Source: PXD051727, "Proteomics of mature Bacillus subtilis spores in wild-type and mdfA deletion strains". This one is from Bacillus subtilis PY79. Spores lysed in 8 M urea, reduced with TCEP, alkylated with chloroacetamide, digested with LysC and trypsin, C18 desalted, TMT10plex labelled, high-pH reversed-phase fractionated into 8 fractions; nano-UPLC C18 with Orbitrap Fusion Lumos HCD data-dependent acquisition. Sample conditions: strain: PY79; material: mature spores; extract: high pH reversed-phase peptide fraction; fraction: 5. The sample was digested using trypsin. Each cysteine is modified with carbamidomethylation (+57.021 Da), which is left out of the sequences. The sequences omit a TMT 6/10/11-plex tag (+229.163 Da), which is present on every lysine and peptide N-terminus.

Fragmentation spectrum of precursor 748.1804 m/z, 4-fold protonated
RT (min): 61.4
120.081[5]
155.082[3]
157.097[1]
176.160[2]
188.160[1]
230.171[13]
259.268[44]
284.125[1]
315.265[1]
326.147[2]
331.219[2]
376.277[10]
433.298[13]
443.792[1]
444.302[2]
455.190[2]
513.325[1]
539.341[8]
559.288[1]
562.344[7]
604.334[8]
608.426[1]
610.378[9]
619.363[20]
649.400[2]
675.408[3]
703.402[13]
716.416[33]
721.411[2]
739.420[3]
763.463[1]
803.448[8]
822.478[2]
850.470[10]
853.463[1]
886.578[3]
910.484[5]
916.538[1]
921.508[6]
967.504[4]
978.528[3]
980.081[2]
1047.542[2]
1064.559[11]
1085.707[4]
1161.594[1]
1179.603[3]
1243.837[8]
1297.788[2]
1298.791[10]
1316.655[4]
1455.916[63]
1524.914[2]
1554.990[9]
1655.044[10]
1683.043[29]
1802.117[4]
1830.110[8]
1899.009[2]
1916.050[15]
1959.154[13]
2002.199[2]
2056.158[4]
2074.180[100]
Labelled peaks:
- y1+ +K, 376.277
- y2+ +G, 433.298
- y3+ +E, 562.344
- y4+ +G, 619.363
- y5+ +P, 716.416
- y6+ +S, 803.448
- y7+ +I, 916.538
- b4+, 886.578
- b4++, 443.792
- b5+ +K, 1243.837
- b7+ +PD, 1455.916
- b8+ +V, 1554.990
- b9+ +Q, 1683.043
- b10+ +F, 1830.110
- b11+ +E, 1959.154
- b11++, 980.081
- b12+ +D, 2074.180
- b12-H2O+, 2056.158
- a9+, 1655.044
- a10+, 1802.117
- int PG, 155.082
- int PGE, 284.125
- imm F, 120.081
- cleaved tag, 230.171
First choice: GKLEKPDVQFEDISPGEGK
Confidence in the match: 99%
Other candidates: none in contention
Calculated mass: 2988.6943 Da | Intensity explained: 65% | Bond coverage: 14 of 18 | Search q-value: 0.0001 | From protein: Putative Rieske 2Fe-2S iron-sulfur protein YhfW (yhfW, O07622) | Measured neutral mass: 2988.692 Da | Order not shown by the fragments: G1-E4, P6-D7
Probably mixed in: TICVFAGSNPGGNEAYK (3+, m/z 748.39): b2+ 444.302, y2+ 539.341, b3+ 604.334, y3+ 610.378, b4+ 703.402, y4+ 739.420, b5+ 850.470, y5+ 853.463, y6+ 910.484, b6+ 921.508, y7+ 967.504, b7+ 978.528, y8+ 1064.559, b9+ 1179.603